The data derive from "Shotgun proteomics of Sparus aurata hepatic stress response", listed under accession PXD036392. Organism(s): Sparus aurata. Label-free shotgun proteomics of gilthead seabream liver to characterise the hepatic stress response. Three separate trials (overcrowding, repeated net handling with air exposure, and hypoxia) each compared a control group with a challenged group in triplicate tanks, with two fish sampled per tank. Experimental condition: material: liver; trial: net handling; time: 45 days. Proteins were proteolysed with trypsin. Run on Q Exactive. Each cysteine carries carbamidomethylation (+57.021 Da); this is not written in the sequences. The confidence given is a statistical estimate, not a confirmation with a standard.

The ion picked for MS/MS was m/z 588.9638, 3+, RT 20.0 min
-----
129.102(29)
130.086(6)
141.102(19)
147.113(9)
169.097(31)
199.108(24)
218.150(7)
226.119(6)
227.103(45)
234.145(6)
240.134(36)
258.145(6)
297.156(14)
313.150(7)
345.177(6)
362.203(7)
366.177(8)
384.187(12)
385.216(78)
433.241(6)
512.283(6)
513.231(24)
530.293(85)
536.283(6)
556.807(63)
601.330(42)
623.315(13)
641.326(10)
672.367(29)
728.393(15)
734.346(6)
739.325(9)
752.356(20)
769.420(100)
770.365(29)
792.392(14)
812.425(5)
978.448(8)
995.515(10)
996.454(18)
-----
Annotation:
147.113  y1 +K
234.145  y2 +S
362.203  y3 +Q
433.241  y4 +A
530.293  y5 +P
601.330  y6 +A
672.367  y7 +A
769.420  y8 +P
385.216  y8^2
995.515  y10 +PE
258.145  b2 +EK
641.326  b7
770.365  b8 +E
996.454  b10 +PE
129.102  y1-H2O
130.086  y1-NH3
345.177  y3-NH3
512.283  y5-H2O
240.134  b2-H2O
169.097  b3-H2O^2
623.315  b7-H2O
752.356  b8-H2O
978.448  b10-H2O
199.108  internal EP-CO
226.119  internal PAG
227.103  internal EP
297.156  internal PAQ
313.150  internal PAGS
384.187  internal PAQS
513.231  internal PAGSAE
536.283  internal PAAPAQ
Sequence: EKPAGSAEPEPAAPAQSK 99%
Modifications: none | Formula: C75H121N21O28 | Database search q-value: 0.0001 | Residues the ladder does not order: E1-K2, P3-A7, P9-E10